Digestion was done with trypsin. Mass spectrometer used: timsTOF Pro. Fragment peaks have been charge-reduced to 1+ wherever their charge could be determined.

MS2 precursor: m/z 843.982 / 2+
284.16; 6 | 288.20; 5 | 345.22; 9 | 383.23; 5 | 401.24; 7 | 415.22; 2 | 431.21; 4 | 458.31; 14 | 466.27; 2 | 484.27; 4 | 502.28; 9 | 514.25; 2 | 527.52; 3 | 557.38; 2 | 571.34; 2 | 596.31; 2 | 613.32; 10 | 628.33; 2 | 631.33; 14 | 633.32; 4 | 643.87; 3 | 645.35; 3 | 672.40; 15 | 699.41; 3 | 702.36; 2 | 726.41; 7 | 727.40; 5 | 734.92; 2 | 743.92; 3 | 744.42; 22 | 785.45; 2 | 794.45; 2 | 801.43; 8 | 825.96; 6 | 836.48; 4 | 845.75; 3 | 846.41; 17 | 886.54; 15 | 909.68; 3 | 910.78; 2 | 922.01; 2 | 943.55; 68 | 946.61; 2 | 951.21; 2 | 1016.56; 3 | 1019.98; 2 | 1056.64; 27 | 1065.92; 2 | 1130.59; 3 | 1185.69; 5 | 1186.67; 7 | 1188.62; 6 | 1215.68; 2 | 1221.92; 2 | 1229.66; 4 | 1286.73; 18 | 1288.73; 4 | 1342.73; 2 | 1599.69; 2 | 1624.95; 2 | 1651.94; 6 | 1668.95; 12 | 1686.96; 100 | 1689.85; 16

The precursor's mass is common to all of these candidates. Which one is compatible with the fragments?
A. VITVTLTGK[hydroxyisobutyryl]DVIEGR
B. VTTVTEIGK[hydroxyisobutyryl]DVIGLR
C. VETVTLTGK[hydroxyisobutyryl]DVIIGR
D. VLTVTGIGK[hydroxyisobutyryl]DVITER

B, namely VTTVTEIGK[hydroxyisobutyryl]DVIGLR. Per candidate, the matched b and y ions number 1 for A, 21 for B, 12 for C and 2 for D.

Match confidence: 0.90
Peak labels:
y2	288.20
y3	345.22
y4	458.31
y5	557.38
y6	672.40
y7	886.54
y8	943.55
y9	1056.64
y10	1185.69
y11	1286.73
y11++	643.87
y13++	743.92
y14++	794.45
b4	401.24
b5	502.28
b6	631.33
b7	744.42
b8	801.43
b10	1130.59
b11	1229.66
b12	1342.73
y13-H2O++	734.92
y14-H2O++	785.45
b3-H2O	284.16
b4-H2O	383.23
b5-H2O	484.27
b6-H2O	613.32
b7-H2O	726.41
precursor	1686.96
internal TVTE	431.21